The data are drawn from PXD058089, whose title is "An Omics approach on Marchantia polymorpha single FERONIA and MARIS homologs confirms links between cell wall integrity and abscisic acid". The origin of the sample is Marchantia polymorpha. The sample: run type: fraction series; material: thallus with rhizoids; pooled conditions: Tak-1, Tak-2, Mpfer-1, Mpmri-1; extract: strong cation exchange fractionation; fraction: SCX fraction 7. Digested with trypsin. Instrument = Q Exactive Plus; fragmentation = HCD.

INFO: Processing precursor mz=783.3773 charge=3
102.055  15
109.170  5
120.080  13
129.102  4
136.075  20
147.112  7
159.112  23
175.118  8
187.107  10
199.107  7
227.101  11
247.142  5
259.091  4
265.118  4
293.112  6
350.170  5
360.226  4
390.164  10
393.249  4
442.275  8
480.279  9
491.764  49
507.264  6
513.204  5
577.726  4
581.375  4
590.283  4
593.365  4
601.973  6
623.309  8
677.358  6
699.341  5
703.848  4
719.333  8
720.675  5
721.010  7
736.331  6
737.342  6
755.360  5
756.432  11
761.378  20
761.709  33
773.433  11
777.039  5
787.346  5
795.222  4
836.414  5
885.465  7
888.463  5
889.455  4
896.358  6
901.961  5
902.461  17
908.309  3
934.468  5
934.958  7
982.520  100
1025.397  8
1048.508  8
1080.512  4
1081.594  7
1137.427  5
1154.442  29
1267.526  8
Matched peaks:
982.520	y8
491.764	y8^2+
1154.442	b9
136.075	imm Y
102.055	imm E
120.080	imm F
756.432	y6
227.101	int PE
390.164	int PEY
480.279	y4
1267.526	b10
1025.397	b8
1081.594	y9
147.112	y1
199.107	int PE-CO
885.465	y7
507.264	b4
737.342	int PEYLSF
293.112	int EY
896.358	b7
736.331	b6
1137.427	b9-NH3
247.142	b2
129.102	y1-H2O
593.365	y5
360.226	b3
590.283	int PEYLS
265.118	int EY-CO
259.091	int EE
393.249	y3
Possible sequences:
* VFIM(+15.99)DNC(+57.02)EELVPEYLSFVK (firm)
Mods: oxidation on M4 and carbamidomethylation on C7 | Mass error: -0.7 ppm | Share of listed intensity explained: 59% | Bond coverage: 15 of 18 | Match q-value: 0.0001 | Precursor neutral mass: 2347.110 Da | Order not shown by the fragments: V1-F2, D5-N6, F17-V18